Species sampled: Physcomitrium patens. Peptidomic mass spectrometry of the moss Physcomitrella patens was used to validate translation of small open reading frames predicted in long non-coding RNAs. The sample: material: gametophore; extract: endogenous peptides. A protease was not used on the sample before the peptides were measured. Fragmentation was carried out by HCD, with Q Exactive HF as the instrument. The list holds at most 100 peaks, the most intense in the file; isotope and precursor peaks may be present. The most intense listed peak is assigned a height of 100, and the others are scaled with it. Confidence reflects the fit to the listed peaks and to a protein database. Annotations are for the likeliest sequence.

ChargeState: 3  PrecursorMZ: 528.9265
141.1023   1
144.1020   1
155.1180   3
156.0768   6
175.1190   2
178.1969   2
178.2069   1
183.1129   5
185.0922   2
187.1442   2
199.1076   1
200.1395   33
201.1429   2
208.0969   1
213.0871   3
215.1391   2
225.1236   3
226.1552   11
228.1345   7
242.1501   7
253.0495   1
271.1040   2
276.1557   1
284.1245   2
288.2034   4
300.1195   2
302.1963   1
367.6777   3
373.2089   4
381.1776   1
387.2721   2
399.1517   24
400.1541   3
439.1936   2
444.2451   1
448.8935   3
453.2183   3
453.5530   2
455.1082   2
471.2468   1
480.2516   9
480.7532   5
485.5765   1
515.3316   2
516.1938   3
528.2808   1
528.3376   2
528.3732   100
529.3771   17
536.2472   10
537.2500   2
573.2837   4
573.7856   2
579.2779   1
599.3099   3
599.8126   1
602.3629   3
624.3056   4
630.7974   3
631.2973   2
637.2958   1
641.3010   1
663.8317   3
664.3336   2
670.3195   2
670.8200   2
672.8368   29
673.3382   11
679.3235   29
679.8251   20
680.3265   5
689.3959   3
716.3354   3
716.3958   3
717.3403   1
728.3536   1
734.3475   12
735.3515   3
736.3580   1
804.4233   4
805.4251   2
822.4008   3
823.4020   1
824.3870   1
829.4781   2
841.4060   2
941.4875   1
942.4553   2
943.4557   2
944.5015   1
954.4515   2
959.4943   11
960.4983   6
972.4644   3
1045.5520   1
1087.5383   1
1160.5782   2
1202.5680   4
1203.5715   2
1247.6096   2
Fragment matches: 156.08 [y1]; 185.09 [internal-PD-CO]; 199.11 [internal-PT]; 200.14 [a2]; 201.14 [a2 13C]; 213.09 [internal-PD]; 226.16 [internal-PK]; 228.13 [b2]; 271.10 [y2]; 284.12 [internal-PDA]; 367.68 [y7^2]; 381.18 [internal-PPAD]; 399.15 [internal-PDAD]; 400.15 [internal-PDAD 13C]; 439.19 [y4]; 453.22 [y13^3]; 453.55 [y13^3 13C]; 471.25 [y9-H2O^2]; 480.25 [y9^2]; 480.75 [y9^2 13C]; 536.25 [y5]; 537.25 [y5 13C]; 573.28 [y11^2]; 573.79 [y11^2 13C]; 579.28 [internal-PTPPAD]; 630.80 [y12^2]; 631.30 [y12^2 13C]; 637.30 [y6]; 670.32 [y13-H2O^2]; 670.82 [y13-H2O^2 13C]; 679.32 [y13^2]; 679.83 [y13^2 13C]; 680.33 [y13^2 13C2]; 716.34 [y7-H2O]; 717.34 [y7-H2O 13C]; 734.35 [y7]; 735.35 [y7 13C]; 736.36 [y7 13C2]; 941.49 [y9-H2O]; 959.49 [y9]; 960.50 [y9 13C]
Suggested sequence: NLPDADPKPTPPADH
ID confidence: 99%
Error: -0.2 ppm
Protein: L-ascorbate peroxidase (LOC112285230, A9U1S4)
Protein positions: 218-232
Neutral mass: 1583.758 Da